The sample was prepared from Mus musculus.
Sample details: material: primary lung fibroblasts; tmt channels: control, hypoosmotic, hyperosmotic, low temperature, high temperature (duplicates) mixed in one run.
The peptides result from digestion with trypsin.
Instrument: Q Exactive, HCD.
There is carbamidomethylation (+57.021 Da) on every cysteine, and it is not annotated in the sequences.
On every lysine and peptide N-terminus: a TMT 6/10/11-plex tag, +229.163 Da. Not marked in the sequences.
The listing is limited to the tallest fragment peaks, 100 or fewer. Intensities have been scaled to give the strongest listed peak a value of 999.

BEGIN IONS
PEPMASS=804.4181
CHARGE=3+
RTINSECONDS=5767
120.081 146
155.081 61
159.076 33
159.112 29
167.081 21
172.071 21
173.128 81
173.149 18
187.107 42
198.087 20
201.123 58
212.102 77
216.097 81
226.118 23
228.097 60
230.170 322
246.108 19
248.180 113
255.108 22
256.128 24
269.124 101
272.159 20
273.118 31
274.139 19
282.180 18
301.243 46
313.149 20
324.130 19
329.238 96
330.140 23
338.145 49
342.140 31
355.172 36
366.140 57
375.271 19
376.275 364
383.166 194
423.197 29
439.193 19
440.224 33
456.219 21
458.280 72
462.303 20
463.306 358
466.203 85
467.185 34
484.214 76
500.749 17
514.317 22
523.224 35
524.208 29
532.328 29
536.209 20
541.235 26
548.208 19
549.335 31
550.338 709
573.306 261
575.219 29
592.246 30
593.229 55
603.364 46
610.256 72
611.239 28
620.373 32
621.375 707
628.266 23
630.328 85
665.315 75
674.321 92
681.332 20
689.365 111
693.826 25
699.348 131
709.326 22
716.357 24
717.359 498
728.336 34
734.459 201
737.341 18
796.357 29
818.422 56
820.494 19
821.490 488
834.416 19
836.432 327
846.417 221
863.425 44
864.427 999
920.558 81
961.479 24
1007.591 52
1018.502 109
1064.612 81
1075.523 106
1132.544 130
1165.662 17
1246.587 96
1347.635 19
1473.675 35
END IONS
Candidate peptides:
1. VEDGSFPGGGNTGSVSLASSK: secure, 99%
Modified residues: only the fixed ones
Molecular formula: C97[13C]8H169N25[15N]2O37
Theoretical neutral mass: 2410.2382 Da
Mass error: -2.4 ppm
Matched intensity: 83%
Protein match: Protein enabled homolog (Enah, Q03173)
Protein positions: 639-659
Species: Mus musculus
Observed mass: 2410.232 Da
Order not shown by the fragments: none
Labelled peaks:
376.275,y1
463.306,y2
550.338,y3
621.375,y4
734.459,y5
821.490,y6
920.558,y7
1007.591,y8
1064.612,y9
1165.662,y10
329.238,b1
458.280,b2
573.306,b3
630.328,b4
717.359,b5
864.427,b6
961.479,b7
1018.502,b8
1075.523,b9
1132.544,b10
1246.587,b11
1347.635,b12
532.328,y3-H2O
603.364,y4-H2O
699.348,b5-H2O
846.417,b6-H2O
1473.675,b14-H2O
301.243,a1
689.365,a5
836.432,a6
155.081,internal PG
159.076,internal TG
159.112,internal SV-CO
172.071,internal GN
173.128,internal SL-CO
187.107,internal SV
198.087,internal NT-H2O
201.123,internal SL
212.102,internal PGG
216.097,internal NT
228.097,internal TGS-H2O
246.108,internal TGS
255.108,internal GNT-H2O
256.128,internal SVS-H2O
269.124,internal PGGG
272.159,internal SLA
273.118,internal GNT
274.139,internal SVS
330.140,internal GGNT
383.166,internal PGGGN
484.214,internal PGGGNT
120.081,immonium F
230.170,whole tag